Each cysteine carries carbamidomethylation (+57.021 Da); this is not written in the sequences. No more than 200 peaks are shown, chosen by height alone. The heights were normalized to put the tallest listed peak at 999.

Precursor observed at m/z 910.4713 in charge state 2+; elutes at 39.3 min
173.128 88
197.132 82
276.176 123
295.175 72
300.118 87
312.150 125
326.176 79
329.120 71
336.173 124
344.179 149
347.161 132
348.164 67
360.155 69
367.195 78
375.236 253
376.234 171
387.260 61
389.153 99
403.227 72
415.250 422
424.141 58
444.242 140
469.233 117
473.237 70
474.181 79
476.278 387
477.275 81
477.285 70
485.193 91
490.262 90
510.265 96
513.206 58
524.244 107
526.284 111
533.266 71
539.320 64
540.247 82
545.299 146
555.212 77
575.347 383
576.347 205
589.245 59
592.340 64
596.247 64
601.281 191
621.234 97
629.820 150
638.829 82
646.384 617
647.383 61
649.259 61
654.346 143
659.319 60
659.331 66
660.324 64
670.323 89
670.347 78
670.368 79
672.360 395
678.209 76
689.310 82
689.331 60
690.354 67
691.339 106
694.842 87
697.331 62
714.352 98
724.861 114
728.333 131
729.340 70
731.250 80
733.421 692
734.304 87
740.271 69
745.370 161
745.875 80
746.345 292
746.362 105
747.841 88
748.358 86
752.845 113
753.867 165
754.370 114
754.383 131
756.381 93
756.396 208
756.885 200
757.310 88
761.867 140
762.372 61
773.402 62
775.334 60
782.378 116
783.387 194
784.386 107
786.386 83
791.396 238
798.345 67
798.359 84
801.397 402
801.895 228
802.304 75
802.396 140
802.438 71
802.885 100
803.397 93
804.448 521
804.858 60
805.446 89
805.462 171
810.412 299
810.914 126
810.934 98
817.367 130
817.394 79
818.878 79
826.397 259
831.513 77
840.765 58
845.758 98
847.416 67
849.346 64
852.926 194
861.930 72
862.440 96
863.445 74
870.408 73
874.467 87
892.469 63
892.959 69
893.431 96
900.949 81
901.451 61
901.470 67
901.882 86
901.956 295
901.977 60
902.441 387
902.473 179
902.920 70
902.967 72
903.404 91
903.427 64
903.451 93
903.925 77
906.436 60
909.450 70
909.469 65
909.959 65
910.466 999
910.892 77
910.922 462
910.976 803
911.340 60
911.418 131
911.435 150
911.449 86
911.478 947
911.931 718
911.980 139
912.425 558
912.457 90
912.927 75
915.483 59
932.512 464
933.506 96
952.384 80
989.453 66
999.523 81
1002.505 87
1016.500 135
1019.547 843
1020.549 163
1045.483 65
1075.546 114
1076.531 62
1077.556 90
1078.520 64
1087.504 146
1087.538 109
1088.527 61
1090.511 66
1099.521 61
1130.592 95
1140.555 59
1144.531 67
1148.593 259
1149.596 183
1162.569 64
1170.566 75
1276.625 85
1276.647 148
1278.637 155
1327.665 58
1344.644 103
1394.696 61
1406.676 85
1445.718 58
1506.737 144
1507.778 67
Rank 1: SILTEQESQASAVTVTR
Match probability: 0.99
Other candidates: nothing close
Modifications: none
Molecular formula: C75H130N22O30
Monoisotopic mass: 1818.9323 Da
Backbone bonds with an ion: 13 of 16
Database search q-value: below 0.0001
Protein: Mitochondrial Rho GTPase 1 (RHOT1, Q8IXI2)
Residues: 387-403
Taxon: Homo sapiens
Peptide ends: one end was not made by the enzyme
Order not fixed by the main ion series: S1-I2, V15-R17
Peaks accounted for:
  375.236 y3
  476.278 y4
  575.347 y5
  646.384 y6
  733.421 y7
  804.448 y8
  932.512 y9
  1019.547 y10
  1148.593 y11
  1276.647 y12
  638.829 y12++
  1506.737 y14
  753.867 y14++
  810.412 y15++
  415.250 b4
  672.360 b6
  801.397 b7
  1016.500 b9
  1087.538 b10
  1344.644 b13
  1445.718 b14
  915.483 y9-NH3
  1002.505 y10-NH3
  1130.592 y11-H2O
  629.820 y12-H2O++
  694.842 y13-NH3++
  745.370 y14-NH3++
  526.284 b5-H2O
  654.346 b6-H2O
  783.387 b7-H2O
  870.408 b8-H2O
  173.128 a2
  387.260 a4
  773.402 a7
  901.470 precursor-H2O++
  901.956 precursor-NH3++
  910.466 precursor++
  344.179 internal-LTE
  474.181 internal-EQES
  477.285 y4 isotope
  576.347 y5 isotope
  647.383 y6 isotope
  745.875 y14-NH3++ isotope
  754.370 y14++ isotope
  784.386 b7-H2O isotope
  802.396 b7 isotope
  803.397 b7 2nd isotope
  805.446 y8 isotope
  810.914 y15++ isotope
  901.977 precursor-H2O++ isotope
  1020.549 y10 isotope
  1149.596 y11 isotope

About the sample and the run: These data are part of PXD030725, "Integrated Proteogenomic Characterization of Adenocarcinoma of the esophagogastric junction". Sample source (organism): Homo sapiens. The sample: material: esophagogastric junction tissue. The peptides result from digestion with trypsin. Acquisition was done on autoflex.